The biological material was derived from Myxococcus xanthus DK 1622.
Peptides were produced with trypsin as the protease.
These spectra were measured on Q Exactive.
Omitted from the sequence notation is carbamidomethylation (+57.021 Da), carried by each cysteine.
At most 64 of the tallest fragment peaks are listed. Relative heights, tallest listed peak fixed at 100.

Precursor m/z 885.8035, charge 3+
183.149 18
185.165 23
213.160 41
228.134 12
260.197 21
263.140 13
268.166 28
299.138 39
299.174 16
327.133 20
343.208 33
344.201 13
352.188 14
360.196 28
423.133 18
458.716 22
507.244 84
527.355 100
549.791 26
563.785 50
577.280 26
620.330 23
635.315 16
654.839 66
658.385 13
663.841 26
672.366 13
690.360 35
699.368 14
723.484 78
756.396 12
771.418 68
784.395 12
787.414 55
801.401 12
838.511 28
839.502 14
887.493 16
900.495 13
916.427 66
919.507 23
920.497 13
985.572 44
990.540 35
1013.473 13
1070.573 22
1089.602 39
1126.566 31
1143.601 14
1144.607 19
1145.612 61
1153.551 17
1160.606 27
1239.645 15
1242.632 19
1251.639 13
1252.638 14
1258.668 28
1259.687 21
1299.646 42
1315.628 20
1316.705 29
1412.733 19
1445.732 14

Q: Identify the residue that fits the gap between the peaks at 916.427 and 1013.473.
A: The separation is 97.046, consistent with proline (P) at residue mass 97.053.

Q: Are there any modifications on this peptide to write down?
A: Modifications to report: none.

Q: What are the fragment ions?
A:
260.197	y2
527.355	y5
723.484	y7
838.511	y8
985.572	y9
1145.612	y10
1258.668	y11
672.366	b7
801.401	b8
916.427	b9
458.716	b9++
1013.473	b10
507.244	b10++
1126.566	b11
563.785	b11++
1239.645	b12
620.330	b12++
663.841	b13++
699.368	b14++
919.507	y17-NH3++
654.839	b13-H2O++
690.360	b14-H2O++
185.165	internal VI-CO
213.160	internal VI
268.166	internal VPA
423.133	internal CFD

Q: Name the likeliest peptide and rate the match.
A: IAHAHAAEDPILSALCFDPVPAVIK
Probability correct: 99%